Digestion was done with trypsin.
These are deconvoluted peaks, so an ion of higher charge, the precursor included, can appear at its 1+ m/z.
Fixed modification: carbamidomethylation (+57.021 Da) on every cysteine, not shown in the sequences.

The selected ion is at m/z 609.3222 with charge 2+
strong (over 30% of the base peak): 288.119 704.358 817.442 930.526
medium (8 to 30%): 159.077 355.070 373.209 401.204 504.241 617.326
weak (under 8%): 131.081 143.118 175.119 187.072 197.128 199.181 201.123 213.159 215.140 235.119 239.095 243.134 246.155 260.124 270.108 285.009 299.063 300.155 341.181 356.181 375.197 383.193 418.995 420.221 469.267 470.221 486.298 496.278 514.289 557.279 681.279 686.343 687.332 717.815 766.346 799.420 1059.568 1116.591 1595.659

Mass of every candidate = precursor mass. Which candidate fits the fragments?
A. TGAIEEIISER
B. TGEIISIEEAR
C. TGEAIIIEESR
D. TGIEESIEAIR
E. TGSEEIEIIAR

Which one? B, TGEIISIEEAR.

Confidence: very strong, 99%
Assigned peaks:
* 131.08 = a2
* 159.08 = b2
* 175.12 = y1
* 187.07 = int GE
* 201.12 = int IS
* 215.14 = int EI-CO
* 243.13 = int EI
* 246.16 = y2
* 260.12 = a3
* 270.11 = b3-H2O
* 288.12 = b3
* 300.16 = int GEI
* 373.21 = a4
* 375.20 = y3
* 383.19 = b4-H2O
* 401.20 = b4
* 496.28 = b5-H2O
* 504.24 = y4
* 514.29 = b5
* 617.33 = y5
* 686.34 = y6-H2O
* 687.33 = y6-NH3
* 704.36 = y6
* 817.44 = y7
* 930.53 = y8
* 1059.57 = y9
* 1116.59 = y10